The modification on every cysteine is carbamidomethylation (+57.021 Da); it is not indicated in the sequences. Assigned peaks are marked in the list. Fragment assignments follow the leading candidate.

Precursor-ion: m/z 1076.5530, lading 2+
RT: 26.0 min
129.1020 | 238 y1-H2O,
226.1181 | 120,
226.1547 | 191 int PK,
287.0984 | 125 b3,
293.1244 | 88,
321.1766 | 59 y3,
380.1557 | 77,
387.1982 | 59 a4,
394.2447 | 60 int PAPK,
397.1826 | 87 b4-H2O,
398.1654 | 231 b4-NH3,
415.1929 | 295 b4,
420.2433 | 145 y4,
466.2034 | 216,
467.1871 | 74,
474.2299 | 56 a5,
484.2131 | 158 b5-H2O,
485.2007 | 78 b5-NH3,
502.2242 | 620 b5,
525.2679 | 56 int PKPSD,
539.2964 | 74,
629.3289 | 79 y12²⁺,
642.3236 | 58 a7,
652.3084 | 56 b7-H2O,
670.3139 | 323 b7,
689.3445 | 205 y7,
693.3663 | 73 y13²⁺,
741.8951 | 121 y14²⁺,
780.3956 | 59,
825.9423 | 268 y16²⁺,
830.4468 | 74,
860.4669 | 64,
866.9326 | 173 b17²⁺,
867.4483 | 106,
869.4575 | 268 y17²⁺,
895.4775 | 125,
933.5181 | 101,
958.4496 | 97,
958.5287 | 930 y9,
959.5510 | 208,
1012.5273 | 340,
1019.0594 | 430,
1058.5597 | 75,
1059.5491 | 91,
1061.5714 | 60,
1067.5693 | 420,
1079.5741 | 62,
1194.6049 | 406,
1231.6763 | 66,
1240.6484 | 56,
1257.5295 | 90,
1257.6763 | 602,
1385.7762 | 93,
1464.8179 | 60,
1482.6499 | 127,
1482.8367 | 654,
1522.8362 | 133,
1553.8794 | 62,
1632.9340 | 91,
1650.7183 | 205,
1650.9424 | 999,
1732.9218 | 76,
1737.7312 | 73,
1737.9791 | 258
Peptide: DGNKSPAPKPSDLRPGDVSSK - secure
PTMs: none
Calculated monoisotopic mass: 2151.0920 Da
From protein: Caldesmon (CALD1, Q05682)
Protein positions: 755-775
Protein's organism: Homo sapiens

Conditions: Species: Homo sapiens. Experimental condition: clinical group: histologically normal; time: fetal; material: gut; extract: basic reversed-phase peptide fractionation; method: basic reversed-phase fractionation, LTQ Orbitrap Elite; fraction: 19. Fragmented by HCD.